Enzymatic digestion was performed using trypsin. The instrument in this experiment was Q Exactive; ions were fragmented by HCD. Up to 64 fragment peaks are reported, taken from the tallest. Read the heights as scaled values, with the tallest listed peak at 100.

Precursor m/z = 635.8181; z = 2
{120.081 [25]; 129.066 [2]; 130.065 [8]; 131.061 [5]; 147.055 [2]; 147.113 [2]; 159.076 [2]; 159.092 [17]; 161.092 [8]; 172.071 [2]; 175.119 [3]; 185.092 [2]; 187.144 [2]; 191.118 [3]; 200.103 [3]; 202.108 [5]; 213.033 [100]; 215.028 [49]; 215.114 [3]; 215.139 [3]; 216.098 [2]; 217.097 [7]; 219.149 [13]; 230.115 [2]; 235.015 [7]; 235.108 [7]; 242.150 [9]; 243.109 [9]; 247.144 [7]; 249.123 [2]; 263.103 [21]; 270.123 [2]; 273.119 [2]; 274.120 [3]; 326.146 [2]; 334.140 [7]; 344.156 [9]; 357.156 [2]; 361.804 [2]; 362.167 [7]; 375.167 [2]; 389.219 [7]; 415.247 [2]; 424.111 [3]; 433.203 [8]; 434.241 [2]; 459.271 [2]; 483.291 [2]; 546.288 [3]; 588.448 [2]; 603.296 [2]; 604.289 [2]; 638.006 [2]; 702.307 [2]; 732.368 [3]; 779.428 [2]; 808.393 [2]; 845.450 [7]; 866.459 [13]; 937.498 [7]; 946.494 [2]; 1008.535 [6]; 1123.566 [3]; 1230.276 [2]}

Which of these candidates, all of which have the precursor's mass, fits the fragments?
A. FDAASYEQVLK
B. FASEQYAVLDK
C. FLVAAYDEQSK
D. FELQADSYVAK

A fits best. Matched b and y ions per candidate: 8 for A, 2 for B, 2 for C and 2 for D.

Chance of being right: 99%
Explained peaks: Imm-F (120.08); y1+ (147.11); int. AAS (230.12); a2+ (235.11); b2+ (263.10); b3+ (334.14); y6+ (779.43); y7+ (866.46); y8+ (937.50); y9+ (1008.54); y10+ (1123.57)